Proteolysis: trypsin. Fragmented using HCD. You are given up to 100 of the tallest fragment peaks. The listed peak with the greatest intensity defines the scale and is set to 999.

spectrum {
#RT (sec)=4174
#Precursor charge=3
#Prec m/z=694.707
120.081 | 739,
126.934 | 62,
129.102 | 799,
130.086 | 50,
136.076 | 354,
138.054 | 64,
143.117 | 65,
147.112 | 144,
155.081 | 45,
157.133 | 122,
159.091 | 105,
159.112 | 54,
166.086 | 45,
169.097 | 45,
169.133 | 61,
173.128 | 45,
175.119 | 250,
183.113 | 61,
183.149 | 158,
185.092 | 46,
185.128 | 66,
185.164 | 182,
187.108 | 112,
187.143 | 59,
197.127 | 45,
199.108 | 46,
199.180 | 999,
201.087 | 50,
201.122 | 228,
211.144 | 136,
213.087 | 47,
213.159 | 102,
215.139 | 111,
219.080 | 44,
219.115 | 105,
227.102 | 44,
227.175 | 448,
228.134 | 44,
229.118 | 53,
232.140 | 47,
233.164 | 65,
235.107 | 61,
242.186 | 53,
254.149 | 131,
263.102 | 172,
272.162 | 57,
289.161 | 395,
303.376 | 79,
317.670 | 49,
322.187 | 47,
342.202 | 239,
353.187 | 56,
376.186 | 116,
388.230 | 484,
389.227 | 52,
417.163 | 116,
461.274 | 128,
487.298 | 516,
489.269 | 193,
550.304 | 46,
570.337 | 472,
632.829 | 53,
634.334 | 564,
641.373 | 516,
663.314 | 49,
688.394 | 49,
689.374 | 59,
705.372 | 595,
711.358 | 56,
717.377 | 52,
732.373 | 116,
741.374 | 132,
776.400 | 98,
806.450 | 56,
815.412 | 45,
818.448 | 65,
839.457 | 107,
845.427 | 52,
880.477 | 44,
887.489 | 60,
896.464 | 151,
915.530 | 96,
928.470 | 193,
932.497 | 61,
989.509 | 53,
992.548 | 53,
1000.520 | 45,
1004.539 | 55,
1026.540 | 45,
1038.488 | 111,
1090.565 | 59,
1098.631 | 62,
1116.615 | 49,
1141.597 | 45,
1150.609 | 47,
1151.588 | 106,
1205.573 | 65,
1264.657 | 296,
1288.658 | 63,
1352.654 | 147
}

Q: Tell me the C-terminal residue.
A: R = arginine.

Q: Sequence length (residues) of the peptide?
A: 19 residues.

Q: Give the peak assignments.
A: y1 175.119, y2 232.140, y3 289.161, y4 388.230, y5 487.298, y6 634.334, y6++ 317.670, y7 705.372, y7++ 353.187, y8 818.448, y9 932.497, y10 989.509, y11 1090.565, y13 1352.654, y17++ 928.470, b2 227.175, b3 342.202, b4 489.269, b8 992.548, b10 1150.609, b11 1264.657, b11++ 632.829, b12++ 689.374, y6-CH4SO 570.337, y7-CH4SO 641.373, y12-CH4SO 1141.597, y13-CH4SO 1288.658, y14-NH3++ 732.373, a2 199.180, a4 461.274, int. LA-CO 157.133, int. LA 185.128, int. ID-CO 201.122, int. AM[Oxidation] 219.080, int. NL 228.134, int. ID 229.118, int. DF-CO 235.107, int. IK 242.186, int. DF 263.102, int. IDF 376.186, immonium F 120.081

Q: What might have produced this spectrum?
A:
* IIDFIKFDTGNLAM[Oxidation]VVGGR [99%]

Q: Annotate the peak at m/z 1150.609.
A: The ion b10 accounts for m/z 1150.609: the first 10 residues (IIDFIKFDTG), charge 1+.

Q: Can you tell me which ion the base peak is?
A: m/z 199.180 is due to a2, that is, the first 2 residues (II), charge 1+, minus CO.

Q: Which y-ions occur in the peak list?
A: y1, y2, y3, y4, y5, y6, y7, y8, y9, y10, y11, y13 and y17.

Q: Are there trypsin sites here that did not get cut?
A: Yes: after K6 (1 in all).